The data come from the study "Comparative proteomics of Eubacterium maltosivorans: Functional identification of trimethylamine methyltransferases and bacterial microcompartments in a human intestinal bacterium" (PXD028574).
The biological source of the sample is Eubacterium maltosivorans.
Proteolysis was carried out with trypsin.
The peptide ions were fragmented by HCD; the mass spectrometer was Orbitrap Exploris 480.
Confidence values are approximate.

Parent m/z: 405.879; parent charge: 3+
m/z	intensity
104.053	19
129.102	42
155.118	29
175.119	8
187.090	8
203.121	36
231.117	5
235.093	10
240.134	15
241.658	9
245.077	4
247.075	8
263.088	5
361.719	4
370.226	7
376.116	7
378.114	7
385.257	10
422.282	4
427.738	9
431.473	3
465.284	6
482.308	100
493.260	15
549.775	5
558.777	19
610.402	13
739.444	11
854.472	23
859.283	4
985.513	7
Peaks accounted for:
175.119,y1
385.257,y3
482.308,y4
241.658,y4++
610.402,y5
739.444,y6
370.226,y6++
854.472,y7
427.738,y7++
985.513,y8
493.260,y8++
558.777,y9++
231.117,b2
465.284,y4-NH3
549.775,y9-H2O++
203.121,a2
235.093,int. MM-CO
245.077,int. DE
247.075,int. MD
263.088,int. MM
376.116,int. MDE
378.114,int. MMD
104.053,imm. M
Matches: {"VMMDEKPPLR": "99%"}
Formula: C52H90N14O15S2
Share of listed intensity explained: 76%
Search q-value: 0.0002
Species: Eubacterium maltosivorans
Order not fixed by the main ion series: P8-L9